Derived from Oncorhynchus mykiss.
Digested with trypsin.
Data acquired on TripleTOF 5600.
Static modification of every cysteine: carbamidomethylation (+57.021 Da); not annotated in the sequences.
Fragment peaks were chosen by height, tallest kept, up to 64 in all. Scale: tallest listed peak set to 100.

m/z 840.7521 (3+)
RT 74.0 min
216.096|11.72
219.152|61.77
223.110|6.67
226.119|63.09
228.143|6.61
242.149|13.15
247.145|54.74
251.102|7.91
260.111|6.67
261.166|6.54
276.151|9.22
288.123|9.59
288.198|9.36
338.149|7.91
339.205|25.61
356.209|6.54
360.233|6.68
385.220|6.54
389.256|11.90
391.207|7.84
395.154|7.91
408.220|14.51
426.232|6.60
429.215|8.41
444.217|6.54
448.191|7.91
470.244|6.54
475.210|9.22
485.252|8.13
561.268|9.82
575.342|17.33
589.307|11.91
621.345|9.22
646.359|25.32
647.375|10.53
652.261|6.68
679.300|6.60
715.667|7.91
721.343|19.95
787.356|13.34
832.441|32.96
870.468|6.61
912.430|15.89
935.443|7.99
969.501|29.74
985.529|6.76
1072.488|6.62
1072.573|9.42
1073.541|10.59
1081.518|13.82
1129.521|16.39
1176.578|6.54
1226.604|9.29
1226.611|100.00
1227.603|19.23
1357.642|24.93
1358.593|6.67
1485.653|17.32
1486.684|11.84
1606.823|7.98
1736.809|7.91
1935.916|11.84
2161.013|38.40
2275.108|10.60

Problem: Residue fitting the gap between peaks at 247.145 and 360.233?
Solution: Peak-to-peak difference 113.088; matches leucine or isoleucine (L/I), residue mass 113.084.

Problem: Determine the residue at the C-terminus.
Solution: Arginine, symbol R.

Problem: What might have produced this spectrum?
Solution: VFLPQLSYSQMPCHWAWTLR - almost certain

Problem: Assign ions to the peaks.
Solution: {"219.152": "a2", "247.145": "b2", "2161.013": "y17", "832.441": "y6", "969.501": "y7", "339.205": "int LPQ", "646.359": "y5", "1357.642": "y10", "1129.521": "y8", "408.220": "y6-NH3++", "389.256": "y3", "1935.916": "y15", "288.198": "y2", "1226.604": "y9", "485.252": "y7++", "360.233": "b3", "1072.488": "y17-NH3++", "426.232": "int PQLS"}

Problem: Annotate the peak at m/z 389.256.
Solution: The peak at m/z 389.256 is the ion y3, which here means the last 3 residues (TLR), charge 1+.

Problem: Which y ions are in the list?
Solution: y2, y3, y5, y6, y7, y8, y9, y10, y15 and y17.

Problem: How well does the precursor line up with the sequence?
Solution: The calculated m/z equals 840.7487; accordingly, the error equals +4.1 ppm.